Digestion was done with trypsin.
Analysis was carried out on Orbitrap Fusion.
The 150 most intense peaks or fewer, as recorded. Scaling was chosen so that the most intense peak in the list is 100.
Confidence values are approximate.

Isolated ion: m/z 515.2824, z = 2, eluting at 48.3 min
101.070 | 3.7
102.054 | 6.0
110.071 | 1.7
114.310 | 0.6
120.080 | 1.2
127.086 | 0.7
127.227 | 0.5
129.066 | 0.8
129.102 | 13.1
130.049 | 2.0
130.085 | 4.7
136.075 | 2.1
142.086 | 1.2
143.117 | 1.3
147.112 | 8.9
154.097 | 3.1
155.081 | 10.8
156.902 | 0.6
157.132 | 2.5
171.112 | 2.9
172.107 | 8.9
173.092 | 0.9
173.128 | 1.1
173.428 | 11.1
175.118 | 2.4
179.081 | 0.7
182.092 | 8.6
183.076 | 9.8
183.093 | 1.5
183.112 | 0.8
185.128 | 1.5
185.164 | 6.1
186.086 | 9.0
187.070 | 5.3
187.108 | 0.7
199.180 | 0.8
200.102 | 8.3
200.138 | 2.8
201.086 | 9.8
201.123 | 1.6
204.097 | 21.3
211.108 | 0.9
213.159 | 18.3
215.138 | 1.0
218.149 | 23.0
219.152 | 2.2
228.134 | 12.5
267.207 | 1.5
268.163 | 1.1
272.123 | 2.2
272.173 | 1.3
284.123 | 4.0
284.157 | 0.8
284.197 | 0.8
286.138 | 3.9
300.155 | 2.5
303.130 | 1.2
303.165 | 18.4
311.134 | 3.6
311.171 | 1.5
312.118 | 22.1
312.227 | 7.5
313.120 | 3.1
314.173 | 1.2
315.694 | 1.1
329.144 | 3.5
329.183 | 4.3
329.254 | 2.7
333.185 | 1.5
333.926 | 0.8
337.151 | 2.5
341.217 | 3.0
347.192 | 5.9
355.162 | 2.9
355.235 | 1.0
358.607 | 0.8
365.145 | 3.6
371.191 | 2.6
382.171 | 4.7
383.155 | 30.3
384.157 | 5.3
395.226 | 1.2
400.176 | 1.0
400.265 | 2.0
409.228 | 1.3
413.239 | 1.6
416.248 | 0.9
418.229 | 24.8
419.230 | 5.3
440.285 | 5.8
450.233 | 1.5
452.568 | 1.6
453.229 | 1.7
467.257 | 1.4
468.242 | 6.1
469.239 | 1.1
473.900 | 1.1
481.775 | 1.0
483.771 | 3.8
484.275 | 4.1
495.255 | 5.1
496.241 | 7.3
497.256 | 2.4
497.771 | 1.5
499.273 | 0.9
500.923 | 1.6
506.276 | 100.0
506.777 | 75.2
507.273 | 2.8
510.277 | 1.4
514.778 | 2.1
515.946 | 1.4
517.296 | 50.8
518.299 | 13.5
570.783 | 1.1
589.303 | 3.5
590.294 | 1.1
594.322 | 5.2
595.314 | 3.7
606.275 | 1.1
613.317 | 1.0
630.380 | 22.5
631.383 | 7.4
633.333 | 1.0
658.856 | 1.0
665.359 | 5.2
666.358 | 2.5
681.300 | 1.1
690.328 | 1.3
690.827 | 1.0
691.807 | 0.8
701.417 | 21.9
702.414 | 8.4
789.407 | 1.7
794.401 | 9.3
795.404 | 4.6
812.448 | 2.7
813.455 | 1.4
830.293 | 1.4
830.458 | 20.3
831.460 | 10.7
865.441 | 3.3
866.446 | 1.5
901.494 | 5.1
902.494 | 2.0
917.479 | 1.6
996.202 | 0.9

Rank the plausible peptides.
* QAEAIVAEAK | 99%

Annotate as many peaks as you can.
101.070,a1
102.054,imm. E
129.102,y1-H2O
130.085,y1-NH3
143.117,VA-CO internal
147.112,y1
157.132,AI-CO internal
171.112,VA internal
172.107,a2
173.092,AE-CO internal
182.092,b2-H2O
183.076,b2-NH3
183.093,b2-H2O 13C
185.128,AI internal
185.164,IV-CO internal
200.102,b2
200.138,y2-H2O
201.086,AE internal
201.123,y2-NH3
213.159,IV internal
218.149,y2
219.152,y2 13C
272.123,AEA internal
284.197,AIV internal
300.155,VAE internal
311.134,b3-H2O
312.118,b3-NH3
313.120,b3-NH3 13C
314.173,EAI internal
315.694,y6^2+
329.144,b3
329.183,y3-H2O
347.192,y3
355.235,AIVA internal
371.191,VAEA internal
382.171,b4-H2O
383.155,b4-NH3
384.157,b4-NH3 13C
413.239,EAIV internal
418.229,y4
419.230,y4 13C
495.255,b5-H2O
496.241,b5-NH3
506.276,p-H2O^2+
506.777,p-H2O^2+ 13C
517.296,y5
518.299,y5 13C
594.322,b6-H2O
630.380,y6
631.383,y6 13C
665.359,b7-H2O
666.358,b7-H2O 13C
701.417,y7
702.414,y7 13C
794.401,b8-H2O
795.404,b8-H2O 13C
812.448,y8-H2O
813.455,y8-H2O 13C
830.458,y8
831.460,y8 13C
865.441,b9-H2O
866.446,b9-H2O 13C
901.494,y9
902.494,y9 13C

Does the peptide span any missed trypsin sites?
It has none.

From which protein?
Uncharacterized protein (GPL26_23840, A0A3E2VC18, Enterocloster citroniae), residues 26 to 35; it is shared, with other genes numbering 2.

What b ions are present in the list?
b2 and b3.

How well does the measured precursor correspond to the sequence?
By calculation the m/z is 515.2824, which means an error of 0.0 ppm.